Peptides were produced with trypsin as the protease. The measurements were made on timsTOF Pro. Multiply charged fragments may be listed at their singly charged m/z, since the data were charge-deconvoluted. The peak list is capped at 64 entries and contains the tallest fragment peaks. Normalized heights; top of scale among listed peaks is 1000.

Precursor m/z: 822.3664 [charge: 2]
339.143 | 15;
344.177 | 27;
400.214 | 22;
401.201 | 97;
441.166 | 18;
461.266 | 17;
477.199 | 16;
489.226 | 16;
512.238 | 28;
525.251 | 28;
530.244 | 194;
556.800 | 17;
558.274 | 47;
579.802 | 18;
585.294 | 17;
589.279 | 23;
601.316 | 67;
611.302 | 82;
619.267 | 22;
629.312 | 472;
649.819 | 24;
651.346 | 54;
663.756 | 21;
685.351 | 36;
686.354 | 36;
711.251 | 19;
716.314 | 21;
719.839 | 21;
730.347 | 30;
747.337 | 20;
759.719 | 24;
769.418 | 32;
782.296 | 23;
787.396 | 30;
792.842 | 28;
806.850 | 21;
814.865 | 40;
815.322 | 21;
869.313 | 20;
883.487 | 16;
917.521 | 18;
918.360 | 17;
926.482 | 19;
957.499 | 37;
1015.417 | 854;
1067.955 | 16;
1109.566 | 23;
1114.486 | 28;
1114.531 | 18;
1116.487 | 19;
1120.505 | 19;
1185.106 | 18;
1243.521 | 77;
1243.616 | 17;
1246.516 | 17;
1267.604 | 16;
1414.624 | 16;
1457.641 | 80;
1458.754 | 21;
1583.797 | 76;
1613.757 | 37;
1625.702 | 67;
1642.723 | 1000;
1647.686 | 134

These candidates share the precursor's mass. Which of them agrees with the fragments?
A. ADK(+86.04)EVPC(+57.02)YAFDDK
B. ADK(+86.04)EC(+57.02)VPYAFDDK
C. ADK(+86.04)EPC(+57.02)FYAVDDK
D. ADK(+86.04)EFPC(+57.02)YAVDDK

Answer: A

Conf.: strong, 90%
Ions assigned: 918.360 is y7, 1015.417 is y8 +P, 1114.486 is y9 +V, 1243.521 is y10 +E, 1457.641 is y11 +K(+86.04), 401.201 is b3 +ADK(+86.04), 530.244 is b4 +E, 629.312 is b5 +V, 1120.505 is b9, 512.238 is b4-H2O, 611.302 is b5-H2O, 601.316 is a5, 558.274 is internal DK(+86.04)EV